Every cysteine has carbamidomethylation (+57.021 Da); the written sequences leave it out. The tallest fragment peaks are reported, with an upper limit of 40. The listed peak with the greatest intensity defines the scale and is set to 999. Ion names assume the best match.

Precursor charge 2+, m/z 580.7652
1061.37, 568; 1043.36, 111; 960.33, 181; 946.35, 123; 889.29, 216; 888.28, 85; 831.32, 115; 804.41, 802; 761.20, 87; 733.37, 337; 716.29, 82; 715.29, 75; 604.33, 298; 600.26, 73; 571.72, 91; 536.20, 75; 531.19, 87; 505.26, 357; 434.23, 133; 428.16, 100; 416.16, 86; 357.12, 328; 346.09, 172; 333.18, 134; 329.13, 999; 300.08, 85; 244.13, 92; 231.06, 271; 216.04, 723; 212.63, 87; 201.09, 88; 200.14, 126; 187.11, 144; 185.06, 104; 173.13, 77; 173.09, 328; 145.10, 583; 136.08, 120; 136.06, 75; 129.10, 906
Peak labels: y3 +GEK (333.18), y4 +T (434.23), y5 +A (505.26), y6 +V (604.33), y7 +E (733.37), y8 +A (804.41), b2 +Y(ph)L (357.12), b3 +A (428.16), y1-H2O (129.10), y5-H2O 2+ (244.13), a1 (216.04), a2 (329.13), AT-CO internal (145.10), AT internal (173.09), AE internal (201.09), immonium Y (136.08)
Peptide candidates:
1. Y(ph)LAEVATGEK: 99%
Precursor error: -0.3 ppm
Explained intensity: 66%
Backbone bonds with an ion: 6 of 9
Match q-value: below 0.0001
Protein match: 14-3-3 protein gamma (YWHAG, P61981)
Location: 133-142
Taxon: Homo sapiens

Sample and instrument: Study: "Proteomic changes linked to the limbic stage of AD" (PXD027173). Origin (species): Homo sapiens. Postmortem brain regions affected in the limbic stage of Alzheimer's disease (Braak III-IV) were compared with control brains by global proteomics, acetylation stoichiometry and phosphoproteomics. The regions are total hippocampus, CA1, entorhinal cortex and perirhinal cortex. Only 7 runs are deposited here, all from Alzheimer's disease tissue, mostly phosphoproteome runs. The sample: material: brain tissue, entorhinal cortex; clinical group: Alzheimer's disease (Braak stage III-IV); extract: Fe(III)-IMAC phosphopeptide enrichment. The peptides result from digestion with trypsin. Precursors were fragmented using HCD; instrument: Q Exactive HF.